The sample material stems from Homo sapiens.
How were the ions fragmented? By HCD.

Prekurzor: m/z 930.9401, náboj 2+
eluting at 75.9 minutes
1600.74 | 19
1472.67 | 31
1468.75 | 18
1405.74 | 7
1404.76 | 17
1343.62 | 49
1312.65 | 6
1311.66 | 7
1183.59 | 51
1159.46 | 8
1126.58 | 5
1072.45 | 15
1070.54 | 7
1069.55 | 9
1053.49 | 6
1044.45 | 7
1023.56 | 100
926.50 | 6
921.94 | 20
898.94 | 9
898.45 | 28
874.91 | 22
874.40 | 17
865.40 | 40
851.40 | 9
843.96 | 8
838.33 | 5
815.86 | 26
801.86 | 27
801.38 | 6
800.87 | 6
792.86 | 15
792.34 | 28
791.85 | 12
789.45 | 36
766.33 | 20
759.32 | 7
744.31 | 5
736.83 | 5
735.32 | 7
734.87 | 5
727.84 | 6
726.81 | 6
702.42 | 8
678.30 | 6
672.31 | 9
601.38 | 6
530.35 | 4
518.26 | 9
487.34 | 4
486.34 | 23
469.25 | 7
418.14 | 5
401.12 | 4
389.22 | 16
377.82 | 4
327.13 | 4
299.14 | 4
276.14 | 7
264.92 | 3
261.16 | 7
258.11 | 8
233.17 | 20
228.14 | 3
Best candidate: LFQEC(+57.02)C(+57.02)PHSTDRVVL
Estimated confidence: 99%
Could also be: none
Mods: carbamidomethylation on C5 and carbamidomethylation on C6 | Formula: C79H125N23O25S2 | Bond coverage: 14 of 14 | Protein: Heterogeneous nuclear ribonucleoprotein K (HNRNPK, P61978) | Location: 180-194 | Neutral mass: 1859.866 Da | Residues the ladder does not order: none
Assigned peaks: y9 = 1023.56, y10 = 1183.59, y11 = 1343.62, b14(2+) = 865.40, y7 = 789.45, y12 = 1472.67, y13-NH3(2+) = 792.34, b13(2+) = 815.86, y4 = 486.34, y14(2+) 13C = 874.91, parent-H2O(2+) = 921.94, b12(2+) = 766.33, a2 = 233.17, y13 = 1600.74, y14(2+) = 874.40, b3 = 389.22, b8 = 1072.45, y13-H2O(2+) = 791.85, b4 = 518.26, y11(2+) = 672.31, b9 = 1159.46, int. QE = 258.11, y6 = 702.42, b2 = 261.16, a8 = 1044.45, int. FQ = 276.14, y13(2+) = 800.87, b5 = 678.30, y12-H2O(2+) = 727.84, y5 = 601.38, y8 = 926.50, b6 = 838.33, y12(2+) = 736.83, int. QEC(+57.02) = 418.14